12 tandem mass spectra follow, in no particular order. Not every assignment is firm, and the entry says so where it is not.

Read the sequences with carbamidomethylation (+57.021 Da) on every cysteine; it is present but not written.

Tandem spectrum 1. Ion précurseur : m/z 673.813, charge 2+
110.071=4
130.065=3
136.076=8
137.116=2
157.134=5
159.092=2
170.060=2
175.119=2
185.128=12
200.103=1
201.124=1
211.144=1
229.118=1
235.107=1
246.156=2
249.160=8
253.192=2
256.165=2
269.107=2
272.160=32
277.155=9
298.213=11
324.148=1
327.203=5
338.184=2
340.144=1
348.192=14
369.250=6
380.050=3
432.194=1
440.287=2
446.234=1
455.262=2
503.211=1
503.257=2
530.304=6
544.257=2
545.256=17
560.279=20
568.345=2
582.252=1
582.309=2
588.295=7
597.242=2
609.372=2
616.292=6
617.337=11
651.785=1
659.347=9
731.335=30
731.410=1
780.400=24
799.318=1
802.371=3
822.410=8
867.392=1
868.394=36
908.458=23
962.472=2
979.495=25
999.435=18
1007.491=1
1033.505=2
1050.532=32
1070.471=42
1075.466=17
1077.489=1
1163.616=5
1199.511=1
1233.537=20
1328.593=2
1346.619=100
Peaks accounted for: y1 (185.128), y2 (272.160), y5 (545.256), y6 (731.335), y7 (868.394), y8 (999.435), y9 (1070.471), y10 (1233.537), b2 (277.155), b3 (348.192), b5 (616.292), b6 (802.371), b9 (1075.466), a2 (249.160), a5 (588.295), precursor (1346.619), internal YA (235.107), internal MH (269.107), internal HW (324.148), internal AMH (340.144), internal YAMH (503.211), imm H (110.071), imm Y (136.076), imm W (159.092)
Top hit: IYAMHWGTDSR(+10.01), near certain

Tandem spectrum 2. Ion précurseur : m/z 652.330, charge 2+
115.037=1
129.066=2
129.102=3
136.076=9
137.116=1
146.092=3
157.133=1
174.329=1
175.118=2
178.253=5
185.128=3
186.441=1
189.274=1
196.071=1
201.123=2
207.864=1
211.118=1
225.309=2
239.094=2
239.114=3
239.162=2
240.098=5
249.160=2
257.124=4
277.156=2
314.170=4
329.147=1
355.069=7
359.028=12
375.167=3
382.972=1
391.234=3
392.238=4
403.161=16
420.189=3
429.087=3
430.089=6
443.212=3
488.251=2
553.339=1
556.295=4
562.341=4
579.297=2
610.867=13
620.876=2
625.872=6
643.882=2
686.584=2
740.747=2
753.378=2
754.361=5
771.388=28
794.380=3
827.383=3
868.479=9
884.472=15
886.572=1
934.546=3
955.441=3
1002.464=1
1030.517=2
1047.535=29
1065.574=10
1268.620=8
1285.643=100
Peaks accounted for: y1 (185.128), y2 (314.170), y3 (443.212), y4 (556.295), y6 (771.388), y7 (884.472), y8 (1047.535), b2 (257.124), b3 (420.189), y6-18 (753.378), y6-17 (754.361), y8-17 (1030.517), y9-18^2 (579.297), b2-18 (239.114), b2-17 (240.098), b3-17 (403.161), imm Y (136.076)
Top hit: QQYLQSIEER(+10.01), near certain

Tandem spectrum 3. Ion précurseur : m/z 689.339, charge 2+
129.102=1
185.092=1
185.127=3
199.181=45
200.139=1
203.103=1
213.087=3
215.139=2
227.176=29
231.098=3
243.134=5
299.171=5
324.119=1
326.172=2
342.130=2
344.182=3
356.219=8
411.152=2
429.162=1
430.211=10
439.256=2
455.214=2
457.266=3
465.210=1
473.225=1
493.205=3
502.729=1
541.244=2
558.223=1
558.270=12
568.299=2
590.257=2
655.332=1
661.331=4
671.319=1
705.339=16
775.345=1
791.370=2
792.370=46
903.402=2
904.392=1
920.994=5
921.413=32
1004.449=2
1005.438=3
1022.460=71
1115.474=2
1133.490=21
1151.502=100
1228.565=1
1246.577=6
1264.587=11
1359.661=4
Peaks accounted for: y1 (185.127), y2 (299.171), y3 (430.211), y4 (558.270), y5 (705.339), y6 (792.370), y7 (921.413), y8 (1022.460), y9 (1151.502), y10 (1264.587), b2 (227.176), b3 (356.219), b4 (457.266), y4-17 (541.244), y6-17 (775.345), y7-18 (903.402), y7-17 (904.392), y8-18 (1004.449), y8-17 (1005.438), y8-18^2 (502.729), y9-18 (1133.490), y10-18 (1246.577), b4-18 (439.256), b5-18 (568.299), b6-18 (655.332), a2 (199.181), internal ET-28 (203.103), internal ET-18 (213.087), internal LE-28 (215.139), internal ET (231.098), internal LE (243.134), internal LET-18 (326.172), internal LET (344.182), internal LETE (473.225)
Top hit: LLETESFQMNR(+10.01), near certain

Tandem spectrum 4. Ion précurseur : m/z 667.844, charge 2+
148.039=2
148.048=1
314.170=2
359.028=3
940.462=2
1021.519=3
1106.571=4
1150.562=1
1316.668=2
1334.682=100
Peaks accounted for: y2 (314.170), y8 (940.462), y9 (1106.571), b9 (1021.519), b10 (1150.562), precursor (1334.682)
Top hit: IDR(+10.01)PEAISEER(+10.01), very likely

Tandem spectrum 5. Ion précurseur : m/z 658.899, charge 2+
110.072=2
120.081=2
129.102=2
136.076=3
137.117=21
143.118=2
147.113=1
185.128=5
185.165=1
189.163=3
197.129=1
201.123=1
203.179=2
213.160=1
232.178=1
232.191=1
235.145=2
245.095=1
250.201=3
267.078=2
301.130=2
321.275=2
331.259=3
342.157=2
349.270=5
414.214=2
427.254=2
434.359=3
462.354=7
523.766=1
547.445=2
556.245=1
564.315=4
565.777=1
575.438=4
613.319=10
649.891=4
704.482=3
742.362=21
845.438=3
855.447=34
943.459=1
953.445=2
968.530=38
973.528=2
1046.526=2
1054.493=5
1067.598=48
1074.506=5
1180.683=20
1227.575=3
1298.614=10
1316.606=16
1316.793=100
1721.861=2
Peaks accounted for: y1 (185.128), y3 (427.254), y5 (613.319), y6 (742.362), y7 (855.447), y8 (968.530), y9 (1067.598), y10 (1180.683), b2 (250.201), b3 (349.270), b4 (462.354), b5 (575.438), b6 (704.482), b2-18 (232.191), b3-18 (331.259), a3 (321.275), a4 (434.359), a5 (547.445), precursor-18^2 (649.891), precursor (1316.793), internal LV-28 (185.165), internal LV (213.160)
Top hit: K(+8.01)LVILEGELER(+10.01), near certain

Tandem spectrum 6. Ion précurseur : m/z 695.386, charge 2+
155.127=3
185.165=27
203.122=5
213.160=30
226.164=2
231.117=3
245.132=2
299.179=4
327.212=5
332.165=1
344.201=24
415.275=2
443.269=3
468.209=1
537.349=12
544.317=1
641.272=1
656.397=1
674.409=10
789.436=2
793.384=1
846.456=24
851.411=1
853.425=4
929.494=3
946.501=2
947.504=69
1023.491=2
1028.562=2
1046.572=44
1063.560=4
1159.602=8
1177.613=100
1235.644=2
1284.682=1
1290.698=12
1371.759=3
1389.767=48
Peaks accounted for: y1 (155.127), y2 (226.164), y3 (327.212), y5 (537.349), y6 (674.409), y7 (789.436), y8 (846.456), y9 (947.504), y10 (1046.572), y11 (1177.613), y12 (1290.698), b2 (213.160), b3 (344.201), b4 (443.269), b5 (544.317), b8 (853.425), b10 (1063.560), b12 (1235.644), y6-18 (656.397), y9-18 (929.494), y10-18 (1028.562), y11-18 (1159.602), a2 (185.165), a4 (415.275), precursor (1389.767), internal MV-28 (203.122), internal MV (231.117), internal IM (245.132), internal MVT (332.165)
Top hit: VIMVTGDHPITAK(+8.01), near certain

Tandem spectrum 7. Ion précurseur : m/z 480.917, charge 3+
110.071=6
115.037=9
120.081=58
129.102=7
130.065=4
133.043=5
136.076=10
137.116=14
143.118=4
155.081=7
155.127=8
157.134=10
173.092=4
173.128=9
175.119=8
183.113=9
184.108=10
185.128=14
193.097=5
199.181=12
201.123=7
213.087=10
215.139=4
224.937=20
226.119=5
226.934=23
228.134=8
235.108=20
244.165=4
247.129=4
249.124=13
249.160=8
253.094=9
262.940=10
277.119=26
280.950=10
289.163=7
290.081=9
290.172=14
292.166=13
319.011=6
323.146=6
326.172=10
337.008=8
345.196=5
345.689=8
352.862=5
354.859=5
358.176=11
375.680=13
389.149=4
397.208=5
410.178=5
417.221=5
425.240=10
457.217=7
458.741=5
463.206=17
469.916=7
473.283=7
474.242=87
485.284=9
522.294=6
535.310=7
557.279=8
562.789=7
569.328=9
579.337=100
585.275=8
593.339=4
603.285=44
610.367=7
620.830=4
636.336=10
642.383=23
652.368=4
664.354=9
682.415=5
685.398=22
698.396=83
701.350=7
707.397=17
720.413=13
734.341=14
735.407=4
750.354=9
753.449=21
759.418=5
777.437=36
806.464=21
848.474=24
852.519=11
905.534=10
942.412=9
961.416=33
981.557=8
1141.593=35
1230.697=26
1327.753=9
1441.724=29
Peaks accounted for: y1 (155.127), y4 (569.328), y5 (682.415), y6 (753.449), y7 (852.519), y8 (981.557), y9 (1141.593), y10^2 (620.830), y1-18 (137.116), y9-17^2 (562.789), a2 (173.092), imm C(cam) (133.043), imm Y (136.076)
Top hit: EAVCEVALDYK(+8.01)K(+8.01), very likely

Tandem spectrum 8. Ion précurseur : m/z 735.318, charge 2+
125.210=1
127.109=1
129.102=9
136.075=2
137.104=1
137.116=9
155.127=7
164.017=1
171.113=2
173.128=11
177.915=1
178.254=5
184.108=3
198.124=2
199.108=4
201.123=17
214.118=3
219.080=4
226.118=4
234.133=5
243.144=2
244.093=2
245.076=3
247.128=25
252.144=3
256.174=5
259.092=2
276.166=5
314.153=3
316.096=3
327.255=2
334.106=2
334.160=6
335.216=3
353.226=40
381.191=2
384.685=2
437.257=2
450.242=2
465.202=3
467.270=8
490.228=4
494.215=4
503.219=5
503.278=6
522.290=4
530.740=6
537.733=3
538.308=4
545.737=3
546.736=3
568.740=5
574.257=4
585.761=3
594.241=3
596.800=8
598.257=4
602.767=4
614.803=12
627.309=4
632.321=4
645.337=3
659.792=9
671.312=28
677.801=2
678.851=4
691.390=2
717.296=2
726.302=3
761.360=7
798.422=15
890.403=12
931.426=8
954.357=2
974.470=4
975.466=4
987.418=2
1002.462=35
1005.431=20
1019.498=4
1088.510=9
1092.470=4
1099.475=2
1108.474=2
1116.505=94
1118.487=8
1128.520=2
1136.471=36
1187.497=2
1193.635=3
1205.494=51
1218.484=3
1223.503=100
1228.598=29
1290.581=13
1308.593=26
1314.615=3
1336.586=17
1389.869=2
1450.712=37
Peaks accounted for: y2 (247.128), y3 (334.160), y4 (465.202), y10 (1218.484), y11^2 (677.801), b2 (252.144), b4 (503.278), b5 (632.321), b6 (761.360), b7 (890.403), b8 (1005.431), b8^2 (503.219), b9 (1136.471), b9^2 (568.740), b10 (1223.503), b11 (1336.586), b2-18 (234.133), b8-18 (987.418), b8-18^2 (494.215), b10-18 (1205.494), b11-18^2 (659.792), a9 (1108.474), a11 (1308.593), internal DMS-18 (316.096), internal DMS (334.106)
Top hit: DK(+8.01)K(+8.01)DEEEDMSLD, near certain

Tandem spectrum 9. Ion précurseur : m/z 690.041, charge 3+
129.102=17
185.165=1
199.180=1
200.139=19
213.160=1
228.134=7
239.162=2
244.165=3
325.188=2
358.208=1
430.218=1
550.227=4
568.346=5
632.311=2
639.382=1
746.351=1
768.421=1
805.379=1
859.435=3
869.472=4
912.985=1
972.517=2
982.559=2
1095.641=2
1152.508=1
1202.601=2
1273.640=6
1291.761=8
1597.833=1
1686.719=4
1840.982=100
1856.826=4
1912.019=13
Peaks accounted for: none
Top hit: no peptide assigned

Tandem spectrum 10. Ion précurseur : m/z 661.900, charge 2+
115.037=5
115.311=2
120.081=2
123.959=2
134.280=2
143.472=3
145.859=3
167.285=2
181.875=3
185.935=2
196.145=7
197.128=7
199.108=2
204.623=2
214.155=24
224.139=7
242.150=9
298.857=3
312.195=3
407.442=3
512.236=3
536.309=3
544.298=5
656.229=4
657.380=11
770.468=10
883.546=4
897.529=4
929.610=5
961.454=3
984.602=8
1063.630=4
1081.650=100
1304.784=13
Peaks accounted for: y5 (544.298), y6 (657.380), y7 (770.468), y8 (883.546), y9 (984.602), y10 (1081.650), b2 (242.150), y10-18 (1063.630), b2-18 (224.139), b5-17 (536.309), a2 (214.155), internal PT (199.108), imm F (120.081)
Top hit: QLPTLILFQGGK(+8.01), near certain

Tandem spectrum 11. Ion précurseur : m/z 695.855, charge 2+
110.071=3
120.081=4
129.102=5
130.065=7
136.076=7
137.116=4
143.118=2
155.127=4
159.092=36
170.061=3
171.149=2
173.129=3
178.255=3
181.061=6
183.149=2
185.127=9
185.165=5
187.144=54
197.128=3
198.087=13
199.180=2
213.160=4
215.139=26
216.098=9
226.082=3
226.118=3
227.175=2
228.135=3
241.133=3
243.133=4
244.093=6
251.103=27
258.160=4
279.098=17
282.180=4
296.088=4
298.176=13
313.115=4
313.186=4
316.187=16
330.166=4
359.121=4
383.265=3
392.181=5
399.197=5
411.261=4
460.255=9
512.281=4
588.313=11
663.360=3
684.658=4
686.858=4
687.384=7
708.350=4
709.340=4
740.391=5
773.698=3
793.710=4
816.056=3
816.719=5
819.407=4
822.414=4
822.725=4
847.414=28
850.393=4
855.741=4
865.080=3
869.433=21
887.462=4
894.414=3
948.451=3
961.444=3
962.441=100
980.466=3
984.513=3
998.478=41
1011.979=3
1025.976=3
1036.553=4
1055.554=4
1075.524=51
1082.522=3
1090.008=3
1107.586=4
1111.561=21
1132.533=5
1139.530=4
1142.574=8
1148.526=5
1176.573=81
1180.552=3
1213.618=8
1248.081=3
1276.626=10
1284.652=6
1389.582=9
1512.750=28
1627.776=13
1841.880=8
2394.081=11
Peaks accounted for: y1 (185.127), y2 (313.186), y3 (460.255), y4 (588.313), y5 (687.384), y6 (847.414), y7 (962.441), y8 (1075.524), y9 (1176.573), b2 (215.139), b3 (316.187), b2-18 (197.128), b3-18 (298.176), b4-18 (411.261), a2 (187.144), internal VQ (228.135), internal TID (330.166), imm F (120.081)
Top hit: TLTIDCVQFQR(+10.01), near certain

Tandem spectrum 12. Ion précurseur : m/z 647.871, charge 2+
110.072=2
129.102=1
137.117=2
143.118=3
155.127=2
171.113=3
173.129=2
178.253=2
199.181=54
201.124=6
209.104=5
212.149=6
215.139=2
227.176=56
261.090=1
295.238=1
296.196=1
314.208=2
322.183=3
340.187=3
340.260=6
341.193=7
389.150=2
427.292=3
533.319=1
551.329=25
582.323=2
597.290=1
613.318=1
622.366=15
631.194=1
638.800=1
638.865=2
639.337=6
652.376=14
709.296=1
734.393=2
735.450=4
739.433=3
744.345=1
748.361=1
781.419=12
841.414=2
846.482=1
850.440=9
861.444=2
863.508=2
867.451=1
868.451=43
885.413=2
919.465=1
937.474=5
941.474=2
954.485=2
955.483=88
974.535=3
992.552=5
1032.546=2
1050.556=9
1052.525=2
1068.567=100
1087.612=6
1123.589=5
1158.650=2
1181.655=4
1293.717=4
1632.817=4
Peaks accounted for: y1 (155.127), y2 (212.149), y3 (341.193), y5 (551.329), y6 (652.376), y7 (781.419), y8 (868.451), y9 (955.483), y10 (1068.567), y11 (1181.655), b2 (227.176), b3 (340.260), b4 (427.292), y1-18 (137.117), y5-18 (533.319), y8-18 (850.440), y9-18 (937.474), y10-18 (1050.556), y11-18^2 (582.323), a2 (199.181), precursor-18^2 (638.865), internal LS-28 (173.129), internal LS (201.124), internal LLS-18 (296.196), internal LLS (314.208), internal PIE (340.187)
Top hit: LLLSSETPIEGK(+8.01), near certain

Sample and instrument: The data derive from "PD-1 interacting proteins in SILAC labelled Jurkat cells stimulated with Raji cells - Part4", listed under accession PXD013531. Sample: Homo sapiens. The study identifies proteins that interact with PD-1 in Jurkat T cells expressing Twin-Strep-tagged PD-1 after contact with SILAC heavy-labelled Raji B cells, expressing or lacking PD-L1, that present the superantigen SEE. Cells were analysed before stimulation and after 2 min of stimulation, in three independent replicates. The digesting enzyme was trypsin. The mass spectrometer used for acquisition was Orbitrap Fusion Lumos. Fragment peaks have been charge-reduced to 1+ wherever their charge could be determined.